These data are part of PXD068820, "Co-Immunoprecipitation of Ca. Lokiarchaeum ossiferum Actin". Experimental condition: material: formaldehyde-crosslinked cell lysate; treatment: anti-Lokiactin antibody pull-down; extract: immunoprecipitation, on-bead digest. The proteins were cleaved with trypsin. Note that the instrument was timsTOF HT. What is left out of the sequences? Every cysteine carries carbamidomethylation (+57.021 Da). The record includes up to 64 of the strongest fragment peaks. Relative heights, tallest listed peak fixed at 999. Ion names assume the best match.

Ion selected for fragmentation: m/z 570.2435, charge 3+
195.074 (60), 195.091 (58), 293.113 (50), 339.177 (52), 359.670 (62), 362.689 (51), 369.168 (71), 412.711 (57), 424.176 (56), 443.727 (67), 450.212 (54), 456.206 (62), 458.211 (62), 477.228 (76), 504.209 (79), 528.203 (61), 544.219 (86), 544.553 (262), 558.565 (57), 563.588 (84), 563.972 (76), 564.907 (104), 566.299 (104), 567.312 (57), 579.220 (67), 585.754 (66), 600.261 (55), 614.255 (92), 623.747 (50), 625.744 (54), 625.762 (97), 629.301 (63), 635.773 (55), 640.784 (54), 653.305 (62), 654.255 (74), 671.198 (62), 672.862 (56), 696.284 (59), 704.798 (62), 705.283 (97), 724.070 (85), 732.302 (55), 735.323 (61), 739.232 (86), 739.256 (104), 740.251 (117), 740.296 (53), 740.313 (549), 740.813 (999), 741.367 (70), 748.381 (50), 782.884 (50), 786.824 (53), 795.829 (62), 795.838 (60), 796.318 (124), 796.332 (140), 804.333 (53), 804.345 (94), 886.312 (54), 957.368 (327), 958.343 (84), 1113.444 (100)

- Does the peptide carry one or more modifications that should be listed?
  Nope.

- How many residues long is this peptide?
  15 residues in total.

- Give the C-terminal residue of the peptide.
  It is tyrosine (Y).

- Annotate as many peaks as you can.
  579.220: y4, 739.256: y5, 886.312: y6, 957.368: y7, 1113.444: y9, 625.762: y10^2, 704.798: y12^2, 740.313: y13^2, 804.345: y14^2, 653.305: b7, 293.113: y2-H2O, 795.829: y14-NH3^2, 477.228: b10-NH3^2

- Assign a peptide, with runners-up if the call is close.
  * TQATGHGVAFCMHEY: confident, 99%

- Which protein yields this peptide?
  Glutamate dehydrogenase (NEF87_004432, A0ABY6HZ48), residues 187 to 201.

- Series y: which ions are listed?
  y4, y5, y6, y7, y9, y10, y12, y13 and y14.

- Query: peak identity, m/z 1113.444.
  Peak at m/z 1113.444, assigned y9: the last 9 residues (GVAFCMHEY), charge 1+.